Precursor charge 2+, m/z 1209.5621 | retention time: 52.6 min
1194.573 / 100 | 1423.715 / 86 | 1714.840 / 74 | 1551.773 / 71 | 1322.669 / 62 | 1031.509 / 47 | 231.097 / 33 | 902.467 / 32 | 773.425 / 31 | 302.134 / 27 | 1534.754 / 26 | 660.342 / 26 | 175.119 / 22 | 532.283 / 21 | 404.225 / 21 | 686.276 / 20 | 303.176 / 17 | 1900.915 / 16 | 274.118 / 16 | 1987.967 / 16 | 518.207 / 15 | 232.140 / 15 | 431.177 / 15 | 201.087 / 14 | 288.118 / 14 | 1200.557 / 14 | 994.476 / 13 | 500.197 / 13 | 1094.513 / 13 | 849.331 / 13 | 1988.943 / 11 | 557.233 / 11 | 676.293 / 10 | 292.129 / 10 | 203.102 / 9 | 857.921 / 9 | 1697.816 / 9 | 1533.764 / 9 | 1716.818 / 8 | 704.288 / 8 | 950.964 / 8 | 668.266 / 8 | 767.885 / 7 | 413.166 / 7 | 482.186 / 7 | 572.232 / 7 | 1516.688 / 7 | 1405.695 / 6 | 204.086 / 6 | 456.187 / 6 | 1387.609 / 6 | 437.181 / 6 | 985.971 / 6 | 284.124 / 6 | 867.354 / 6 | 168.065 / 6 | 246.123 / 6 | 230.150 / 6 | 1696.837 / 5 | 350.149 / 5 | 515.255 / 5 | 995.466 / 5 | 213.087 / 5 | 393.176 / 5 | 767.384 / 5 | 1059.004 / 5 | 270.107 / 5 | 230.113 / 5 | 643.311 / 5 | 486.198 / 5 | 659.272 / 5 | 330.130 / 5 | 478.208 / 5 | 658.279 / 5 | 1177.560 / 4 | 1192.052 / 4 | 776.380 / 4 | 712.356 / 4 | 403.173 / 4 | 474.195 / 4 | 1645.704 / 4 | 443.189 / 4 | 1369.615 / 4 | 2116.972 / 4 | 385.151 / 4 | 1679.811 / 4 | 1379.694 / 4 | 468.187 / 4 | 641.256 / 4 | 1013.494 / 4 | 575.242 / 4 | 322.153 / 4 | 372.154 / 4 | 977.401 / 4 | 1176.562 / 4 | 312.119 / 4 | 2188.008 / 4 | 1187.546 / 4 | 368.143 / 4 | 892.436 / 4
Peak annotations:
- 175.119: y1 +R
- 232.140: y2 +G
- 303.176: y3 +A
- 404.225: y4 +T
- 532.283: y5 +Q
- 660.342: y6 +Q
- 773.425: y7 +L
- 902.467: y8 +E
- 1031.509: y9 +E
- 1194.573: y10 +Y
- 1322.669: y11 +K
- 1423.715: y12 +T
- 712.356: y12++
- 1551.773: y13 +Q
- 1714.840: y14 +Y
- 857.921: y14++
- 1900.915: y15 +W
- 950.964: y15++
- 994.476: y16++ +S
- 2116.972: y17 +E
- 1059.004: y17++
- 2188.008: y18 +A
- 1094.513: y18++
- 231.097: b2 +TE
- 302.134: b3 +A
- 431.177: b4 +E
- 518.207: b5 +S
- 704.288: b6 +W
- 867.354: b7 +Y
- 1387.609: b11
- 1645.704: b13 +EE
- 515.255: y5-NH3
- 643.311: y6-NH3
- 1013.494: y9-H2O
- 1176.562: y10-H2O
- 1405.695: y12-H2O
- 1533.764: y13-H2O
- 1534.754: y13-NH3
- 767.384: y13-H2O++
- 1696.837: y14-H2O
- 1697.816: y14-NH3
- 985.971: y16-NH3++
- 213.087: b2-H2O
- 284.124: b3-H2O
- 413.166: b4-H2O
- 500.197: b5-H2O
- 686.276: b6-H2O
- 977.401: b8-H2O
- 1369.615: b11-H2O
- 203.102: a2
- 676.293: a6
- 1200.557: p-H2O++
- 201.087: int EA
- 230.113: int QT
- 230.150: int TK
- 246.123: int SW-CO
- 270.107: int AES-H2O
- 274.118: int SW
- 288.118: int AES
- 292.129: int YQ
- 312.119: int EAE-H2O
- 322.153: int WY-CO
- 330.130: int EAE
- 350.149: int WY
- 393.176: int YQT
- 437.181: int SWY
- 474.195: int AESW
- 478.208: int WYQ
- 767.885: y13-H2O++ 13C
- 1177.560: y10-H2O 13C
Sequence: TEAESWYQTKYEELQQTAGR [very strong]
Monoisotopic mass: 2417.1135 Da | Share of listed intensity explained: 86% | Organism: Homo sapiens | Measured neutral mass: 2417.110 Da | Stretches of unproven order: T1-E2

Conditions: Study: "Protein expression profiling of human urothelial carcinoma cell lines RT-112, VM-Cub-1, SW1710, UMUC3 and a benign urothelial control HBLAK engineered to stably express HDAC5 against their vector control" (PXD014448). The sample was obtained from Homo sapiens. The study examines how stable lentiviral overexpression of HDAC5 changes the proteome of four urothelial carcinoma cell lines (RT112, VM-Cub-1, SW1710, UM-UC-3), each compared with its vector-only control. A benign immortalized urothelial cell line (HBLAK) with vector only was included as a non-cancerous reference. Recorded for this sample: strain: HBLAK; material: cultured cells; genotype: empty vector control; health: benign urothelial; medium: CnT-Prime epithelial culture medium. The protein sample was treated with trypsin for digestion. These are HCD spectra acquired on Q Exactive.